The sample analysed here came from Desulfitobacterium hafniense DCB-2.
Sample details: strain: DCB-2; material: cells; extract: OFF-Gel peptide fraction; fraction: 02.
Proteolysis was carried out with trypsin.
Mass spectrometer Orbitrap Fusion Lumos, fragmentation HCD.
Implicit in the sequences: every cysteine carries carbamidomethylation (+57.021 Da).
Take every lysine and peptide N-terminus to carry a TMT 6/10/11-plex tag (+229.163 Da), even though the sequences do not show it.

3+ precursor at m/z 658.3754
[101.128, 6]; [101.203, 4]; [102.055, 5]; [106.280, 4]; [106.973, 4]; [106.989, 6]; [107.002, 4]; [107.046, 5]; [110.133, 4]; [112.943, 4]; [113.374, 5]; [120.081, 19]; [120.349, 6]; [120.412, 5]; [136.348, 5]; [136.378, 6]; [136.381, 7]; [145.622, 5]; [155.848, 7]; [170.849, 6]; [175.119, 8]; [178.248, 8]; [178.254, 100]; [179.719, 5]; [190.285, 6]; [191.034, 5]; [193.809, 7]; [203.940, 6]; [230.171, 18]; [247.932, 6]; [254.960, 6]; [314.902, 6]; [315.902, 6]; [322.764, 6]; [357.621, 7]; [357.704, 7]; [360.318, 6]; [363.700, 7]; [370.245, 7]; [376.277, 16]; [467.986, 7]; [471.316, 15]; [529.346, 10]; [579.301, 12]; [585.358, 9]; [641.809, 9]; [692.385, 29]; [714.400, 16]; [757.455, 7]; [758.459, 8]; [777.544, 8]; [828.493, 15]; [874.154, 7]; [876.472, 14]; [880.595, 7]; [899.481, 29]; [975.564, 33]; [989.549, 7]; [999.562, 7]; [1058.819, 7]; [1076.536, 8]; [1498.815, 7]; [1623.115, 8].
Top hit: AAVNEAGGVFADIAALVR (confidence 99%)
Mods: only the fixed ones; Chemical formula: C85[13C]4H146N23[15N]O26; Calculated mass: 1972.0945 Da; Intensity explained: 30%; Bond coverage: 9 of 17; Specificity: one end was not made by the enzyme; Order taken from the database: A1-V3, A6-G8, D12-I13, A14-V17
Peak identities: 102.06 = immonium E, 120.08 = immonium F, 175.12 = y1+, 230.17 = tag ion, 370.25 = y3-NH3+, 471.32 = b3+, 529.35 = y5+, 585.36 = b4+, 714.40 = b5+, 757.46 = y7+, 828.49 = y8+, 899.48 = b8+, 975.56 = y9+